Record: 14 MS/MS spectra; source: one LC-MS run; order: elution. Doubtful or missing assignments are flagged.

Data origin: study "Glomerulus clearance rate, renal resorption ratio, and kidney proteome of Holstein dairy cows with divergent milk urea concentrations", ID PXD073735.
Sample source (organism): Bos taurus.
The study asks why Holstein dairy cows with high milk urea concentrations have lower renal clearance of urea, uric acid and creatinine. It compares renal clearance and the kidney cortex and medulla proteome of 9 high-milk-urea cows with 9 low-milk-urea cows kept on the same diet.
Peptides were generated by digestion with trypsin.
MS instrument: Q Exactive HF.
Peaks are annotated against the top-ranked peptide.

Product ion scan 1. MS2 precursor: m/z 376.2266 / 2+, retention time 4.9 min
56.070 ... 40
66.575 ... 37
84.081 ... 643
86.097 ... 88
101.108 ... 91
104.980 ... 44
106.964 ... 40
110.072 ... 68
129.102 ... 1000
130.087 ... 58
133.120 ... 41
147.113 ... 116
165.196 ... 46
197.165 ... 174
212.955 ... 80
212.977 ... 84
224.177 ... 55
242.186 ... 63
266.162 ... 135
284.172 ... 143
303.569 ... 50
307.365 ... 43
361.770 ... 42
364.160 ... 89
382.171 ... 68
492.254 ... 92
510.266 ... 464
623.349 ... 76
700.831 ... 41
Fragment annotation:
129.102	y1-H2O
84.081	immonium K-NH3
147.113	y1
101.108	a1
623.349	y6
130.087	y1-NH3
Ranking: {"KAYGKGK": "45%"}
Observed mass: 750.439 Da

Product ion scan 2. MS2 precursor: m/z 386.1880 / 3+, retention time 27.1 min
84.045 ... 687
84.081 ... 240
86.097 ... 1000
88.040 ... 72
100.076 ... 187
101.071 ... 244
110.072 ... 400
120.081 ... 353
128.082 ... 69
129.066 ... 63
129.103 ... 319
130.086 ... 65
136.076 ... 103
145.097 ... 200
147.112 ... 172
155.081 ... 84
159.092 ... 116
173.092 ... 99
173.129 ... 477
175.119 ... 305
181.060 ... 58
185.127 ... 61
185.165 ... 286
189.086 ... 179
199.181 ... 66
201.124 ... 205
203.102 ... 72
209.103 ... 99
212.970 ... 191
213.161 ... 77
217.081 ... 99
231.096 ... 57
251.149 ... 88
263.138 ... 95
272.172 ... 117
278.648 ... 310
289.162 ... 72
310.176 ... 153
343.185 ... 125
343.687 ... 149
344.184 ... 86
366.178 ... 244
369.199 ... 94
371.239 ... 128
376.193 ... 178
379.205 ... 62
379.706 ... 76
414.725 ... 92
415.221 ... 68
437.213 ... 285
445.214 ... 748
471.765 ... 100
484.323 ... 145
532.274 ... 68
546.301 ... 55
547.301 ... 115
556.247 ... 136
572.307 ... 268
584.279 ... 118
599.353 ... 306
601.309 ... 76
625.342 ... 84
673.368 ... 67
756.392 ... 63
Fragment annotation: no ion series assigned
Ranking: not identified
Observed mass: 1155.542 Da

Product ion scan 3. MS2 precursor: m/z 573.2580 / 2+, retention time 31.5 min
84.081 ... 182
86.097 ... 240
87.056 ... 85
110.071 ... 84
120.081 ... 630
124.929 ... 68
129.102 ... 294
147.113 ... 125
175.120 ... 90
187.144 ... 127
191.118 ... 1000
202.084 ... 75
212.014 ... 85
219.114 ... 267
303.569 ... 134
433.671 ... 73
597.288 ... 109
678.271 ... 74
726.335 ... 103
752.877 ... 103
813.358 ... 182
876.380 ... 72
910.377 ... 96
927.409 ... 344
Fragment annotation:
191.118	a2
120.081	immonium F
927.409	y8
129.102	y1-H2O
219.114	b2
813.358	y7
84.081	immonium K-NH3
147.113	y1
597.288	y5
726.335	y6
910.377	y8-NH3
87.056	immonium N
202.084	internal NS
Ranking: {"AFNSETDSFK": "95%"}
Modified residues: none; Bond coverage: 5 of 9; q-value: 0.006; Observed mass: 1144.501 Da

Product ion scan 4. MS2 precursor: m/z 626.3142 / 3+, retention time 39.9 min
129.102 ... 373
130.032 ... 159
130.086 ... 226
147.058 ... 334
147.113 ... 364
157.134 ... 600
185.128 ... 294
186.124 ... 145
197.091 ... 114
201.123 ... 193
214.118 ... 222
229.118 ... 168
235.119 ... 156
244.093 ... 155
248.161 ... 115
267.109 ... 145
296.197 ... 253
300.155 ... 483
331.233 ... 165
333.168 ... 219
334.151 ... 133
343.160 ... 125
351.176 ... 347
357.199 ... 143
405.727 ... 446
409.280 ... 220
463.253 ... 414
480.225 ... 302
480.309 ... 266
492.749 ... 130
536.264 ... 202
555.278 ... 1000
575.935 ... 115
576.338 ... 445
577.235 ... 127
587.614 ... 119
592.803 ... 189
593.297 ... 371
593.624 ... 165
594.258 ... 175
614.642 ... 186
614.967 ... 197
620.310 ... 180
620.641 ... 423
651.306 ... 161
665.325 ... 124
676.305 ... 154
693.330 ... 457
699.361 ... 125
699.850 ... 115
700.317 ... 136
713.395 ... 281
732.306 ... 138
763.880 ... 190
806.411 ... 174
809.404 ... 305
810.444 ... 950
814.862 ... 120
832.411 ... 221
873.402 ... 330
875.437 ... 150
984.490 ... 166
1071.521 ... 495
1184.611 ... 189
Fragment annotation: no ion series assigned
Ranking: no confident match
Observed mass: 1875.921 Da

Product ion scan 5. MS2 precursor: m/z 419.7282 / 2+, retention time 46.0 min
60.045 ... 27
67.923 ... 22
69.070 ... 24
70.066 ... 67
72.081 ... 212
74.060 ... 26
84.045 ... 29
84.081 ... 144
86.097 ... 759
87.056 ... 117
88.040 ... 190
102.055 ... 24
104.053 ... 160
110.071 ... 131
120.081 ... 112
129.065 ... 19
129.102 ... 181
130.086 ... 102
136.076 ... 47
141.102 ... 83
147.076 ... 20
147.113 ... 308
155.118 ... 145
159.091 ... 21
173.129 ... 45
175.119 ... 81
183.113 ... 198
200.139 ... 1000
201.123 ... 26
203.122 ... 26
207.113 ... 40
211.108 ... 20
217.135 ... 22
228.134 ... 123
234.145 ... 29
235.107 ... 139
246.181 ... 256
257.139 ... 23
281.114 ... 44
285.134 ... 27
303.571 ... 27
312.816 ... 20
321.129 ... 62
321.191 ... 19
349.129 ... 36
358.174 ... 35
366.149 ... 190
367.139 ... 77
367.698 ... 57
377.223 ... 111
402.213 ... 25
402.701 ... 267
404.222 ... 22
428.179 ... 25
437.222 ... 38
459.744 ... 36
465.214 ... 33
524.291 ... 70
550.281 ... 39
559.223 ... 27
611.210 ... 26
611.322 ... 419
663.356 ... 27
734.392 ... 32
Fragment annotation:
200.139	a2
86.097	immonium L/I
611.322	y5
147.113	y1
246.181	y2
72.081	immonium V
183.113	internal IS-H2O
366.149	internal SFM
129.102	y1-H2O
104.053	immonium M
84.081	immonium K-NH3
235.107	internal SF
228.134	b2
87.056	a1
120.081	immonium F
377.223	y3
130.086	y1-NH3
524.291	y4
173.129	internal IS-CO
207.113	internal SF-CO
465.214	internal SFMV
60.045	immonium S
201.123	internal IS
211.108	b2-NH3
Ranking: {"NISFMVK": "80%"}
Observed mass: 837.442 Da

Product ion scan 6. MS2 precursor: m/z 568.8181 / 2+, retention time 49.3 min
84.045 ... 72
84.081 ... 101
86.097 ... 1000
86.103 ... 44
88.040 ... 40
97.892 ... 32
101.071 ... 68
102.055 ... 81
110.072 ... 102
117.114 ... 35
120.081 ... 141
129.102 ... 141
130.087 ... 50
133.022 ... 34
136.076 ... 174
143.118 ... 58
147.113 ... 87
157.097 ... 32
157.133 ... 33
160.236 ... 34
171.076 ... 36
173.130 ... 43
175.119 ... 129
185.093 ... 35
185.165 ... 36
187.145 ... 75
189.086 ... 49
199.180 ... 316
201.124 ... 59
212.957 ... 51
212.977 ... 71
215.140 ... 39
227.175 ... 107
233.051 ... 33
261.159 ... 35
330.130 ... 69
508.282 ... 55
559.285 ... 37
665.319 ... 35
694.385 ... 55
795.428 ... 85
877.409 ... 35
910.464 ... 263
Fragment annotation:
86.097	immonium L/I
199.180	a2
910.464	y8
136.076	immonium Y
175.119	y1
227.175	b2
795.428	y7
694.385	y6
508.282	y4
189.086	internal TS
88.040	immonium D
171.076	internal TS-H2O
Ranking: {"ILDTSVAYVR": "80%"}
Observed mass: 1135.622 Da

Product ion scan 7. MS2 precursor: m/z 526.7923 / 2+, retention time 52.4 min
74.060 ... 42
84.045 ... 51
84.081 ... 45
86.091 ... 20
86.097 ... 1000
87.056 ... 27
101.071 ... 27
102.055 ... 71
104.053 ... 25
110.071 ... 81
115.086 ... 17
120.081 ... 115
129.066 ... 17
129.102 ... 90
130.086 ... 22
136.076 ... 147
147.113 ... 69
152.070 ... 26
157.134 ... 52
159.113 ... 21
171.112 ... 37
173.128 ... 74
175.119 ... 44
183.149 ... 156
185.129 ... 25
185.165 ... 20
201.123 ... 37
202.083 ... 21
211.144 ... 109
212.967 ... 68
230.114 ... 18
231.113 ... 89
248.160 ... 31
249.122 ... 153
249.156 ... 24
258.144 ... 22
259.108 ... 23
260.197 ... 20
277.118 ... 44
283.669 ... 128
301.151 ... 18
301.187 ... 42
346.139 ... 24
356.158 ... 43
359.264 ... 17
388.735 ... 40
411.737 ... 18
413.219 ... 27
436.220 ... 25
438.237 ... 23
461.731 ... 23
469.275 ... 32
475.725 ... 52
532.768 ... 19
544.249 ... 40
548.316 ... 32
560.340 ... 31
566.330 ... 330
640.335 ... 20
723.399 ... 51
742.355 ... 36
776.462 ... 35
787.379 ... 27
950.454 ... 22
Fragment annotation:
86.097	immonium L/I
566.330	y6
183.149	internal PL-CO
249.122	a2
283.669	y6(2+)
120.081	immonium F
211.144	internal PL
129.102	y1-H2O
102.055	a1
147.113	y1
84.045	immonium E-H2O
84.081	immonium K-NH3
277.118	b2
356.158	b3-H2O
301.187	y3
388.735	y8(2+)
776.462	y8
469.275	y5
259.108	b2-H2O
130.086	y1-NH3
Ranking: {"EFPLPPAPGK": "70%"}
Observed mass: 1051.570 Da

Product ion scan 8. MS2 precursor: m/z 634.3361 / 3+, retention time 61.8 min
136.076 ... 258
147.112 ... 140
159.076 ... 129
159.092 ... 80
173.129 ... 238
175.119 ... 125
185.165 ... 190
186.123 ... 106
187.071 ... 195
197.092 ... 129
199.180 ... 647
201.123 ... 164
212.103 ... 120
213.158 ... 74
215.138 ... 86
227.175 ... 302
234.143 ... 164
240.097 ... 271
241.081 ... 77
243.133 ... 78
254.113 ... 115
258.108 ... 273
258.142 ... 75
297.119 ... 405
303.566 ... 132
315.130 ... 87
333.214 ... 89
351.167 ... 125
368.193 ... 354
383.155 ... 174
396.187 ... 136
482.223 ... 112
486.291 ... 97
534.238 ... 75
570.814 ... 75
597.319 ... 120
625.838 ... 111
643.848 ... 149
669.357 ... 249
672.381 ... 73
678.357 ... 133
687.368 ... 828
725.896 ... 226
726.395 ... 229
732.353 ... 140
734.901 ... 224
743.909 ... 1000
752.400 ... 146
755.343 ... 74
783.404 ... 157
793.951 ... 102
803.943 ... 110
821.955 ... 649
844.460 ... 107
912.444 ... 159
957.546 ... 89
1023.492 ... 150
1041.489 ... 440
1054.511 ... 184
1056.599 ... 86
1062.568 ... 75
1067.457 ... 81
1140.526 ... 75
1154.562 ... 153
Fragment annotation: no ion series assigned
Ranking: none found
Observed mass: 1899.986 Da

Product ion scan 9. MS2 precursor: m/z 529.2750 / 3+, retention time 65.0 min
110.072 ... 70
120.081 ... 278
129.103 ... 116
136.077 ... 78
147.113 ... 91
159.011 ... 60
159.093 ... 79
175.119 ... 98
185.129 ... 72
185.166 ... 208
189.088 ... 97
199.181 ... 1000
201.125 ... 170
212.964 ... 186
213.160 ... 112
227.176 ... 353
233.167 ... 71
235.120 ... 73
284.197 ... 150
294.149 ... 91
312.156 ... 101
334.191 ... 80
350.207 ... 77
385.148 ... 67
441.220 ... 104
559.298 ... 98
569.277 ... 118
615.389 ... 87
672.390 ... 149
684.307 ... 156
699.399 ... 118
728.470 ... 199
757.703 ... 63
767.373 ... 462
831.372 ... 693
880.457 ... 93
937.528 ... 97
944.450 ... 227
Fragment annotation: no ion series assigned
Ranking: unknown
Observed mass: 1584.803 Da

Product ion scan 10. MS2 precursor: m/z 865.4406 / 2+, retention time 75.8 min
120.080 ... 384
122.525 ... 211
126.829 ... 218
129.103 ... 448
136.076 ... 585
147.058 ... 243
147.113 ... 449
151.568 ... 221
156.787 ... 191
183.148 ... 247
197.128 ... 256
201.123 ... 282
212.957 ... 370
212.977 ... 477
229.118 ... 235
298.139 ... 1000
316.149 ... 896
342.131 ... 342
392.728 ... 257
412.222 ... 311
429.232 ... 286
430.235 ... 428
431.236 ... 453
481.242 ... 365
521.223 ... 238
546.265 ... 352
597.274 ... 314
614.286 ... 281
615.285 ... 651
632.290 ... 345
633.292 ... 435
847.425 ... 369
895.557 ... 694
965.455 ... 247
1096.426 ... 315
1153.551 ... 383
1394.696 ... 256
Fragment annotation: no ion series assigned
Ranking: no confident match
Observed mass: 1728.867 Da

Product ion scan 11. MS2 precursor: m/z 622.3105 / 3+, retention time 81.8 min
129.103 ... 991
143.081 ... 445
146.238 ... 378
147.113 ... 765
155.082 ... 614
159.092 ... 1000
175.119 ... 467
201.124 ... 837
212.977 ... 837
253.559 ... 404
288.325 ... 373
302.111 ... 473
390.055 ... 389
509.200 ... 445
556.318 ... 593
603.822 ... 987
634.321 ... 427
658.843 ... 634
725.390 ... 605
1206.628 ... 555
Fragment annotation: no ion series assigned
Ranking: no peptide assigned
Observed mass: 1863.910 Da

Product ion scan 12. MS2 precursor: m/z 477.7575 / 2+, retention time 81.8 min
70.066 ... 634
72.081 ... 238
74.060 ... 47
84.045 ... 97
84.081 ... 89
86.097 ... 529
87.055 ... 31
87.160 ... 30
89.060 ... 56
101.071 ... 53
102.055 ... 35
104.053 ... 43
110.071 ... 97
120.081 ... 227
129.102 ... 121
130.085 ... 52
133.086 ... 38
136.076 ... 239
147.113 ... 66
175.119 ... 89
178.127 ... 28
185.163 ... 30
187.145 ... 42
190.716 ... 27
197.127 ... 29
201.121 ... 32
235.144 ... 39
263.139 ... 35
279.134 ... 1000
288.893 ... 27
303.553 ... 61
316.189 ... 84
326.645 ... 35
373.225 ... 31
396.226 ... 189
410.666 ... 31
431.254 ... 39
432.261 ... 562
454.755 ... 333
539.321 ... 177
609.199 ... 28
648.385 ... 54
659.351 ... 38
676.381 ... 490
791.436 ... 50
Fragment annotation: no ion series assigned
Ranking: none found
Observed mass: 953.500 Da

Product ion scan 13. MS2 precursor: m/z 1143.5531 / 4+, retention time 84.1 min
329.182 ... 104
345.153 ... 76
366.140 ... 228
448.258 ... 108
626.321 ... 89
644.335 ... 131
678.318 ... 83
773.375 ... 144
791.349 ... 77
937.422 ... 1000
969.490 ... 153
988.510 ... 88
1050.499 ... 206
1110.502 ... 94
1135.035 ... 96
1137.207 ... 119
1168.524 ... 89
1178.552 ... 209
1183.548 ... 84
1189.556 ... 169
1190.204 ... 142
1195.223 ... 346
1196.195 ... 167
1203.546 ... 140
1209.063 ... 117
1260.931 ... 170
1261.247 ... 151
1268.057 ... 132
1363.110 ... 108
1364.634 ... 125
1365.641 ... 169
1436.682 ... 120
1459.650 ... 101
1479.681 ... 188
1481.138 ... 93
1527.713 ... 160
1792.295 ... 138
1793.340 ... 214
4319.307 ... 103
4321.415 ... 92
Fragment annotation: no ion series assigned
Ranking: no confident match
Observed mass: 4570.183 Da

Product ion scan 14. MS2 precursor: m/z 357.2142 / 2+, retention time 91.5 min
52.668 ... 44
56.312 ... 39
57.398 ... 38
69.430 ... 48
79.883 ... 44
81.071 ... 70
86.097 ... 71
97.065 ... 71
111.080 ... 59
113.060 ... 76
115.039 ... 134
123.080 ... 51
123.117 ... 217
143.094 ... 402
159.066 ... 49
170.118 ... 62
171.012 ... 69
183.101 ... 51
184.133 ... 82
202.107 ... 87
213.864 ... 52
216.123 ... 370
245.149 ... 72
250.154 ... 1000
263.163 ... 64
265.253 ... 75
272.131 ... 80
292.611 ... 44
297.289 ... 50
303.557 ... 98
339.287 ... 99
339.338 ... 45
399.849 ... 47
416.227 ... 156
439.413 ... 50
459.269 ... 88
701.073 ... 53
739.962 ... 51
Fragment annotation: no ion series assigned
Ranking: no reliable match
Observed mass: 712.414 Da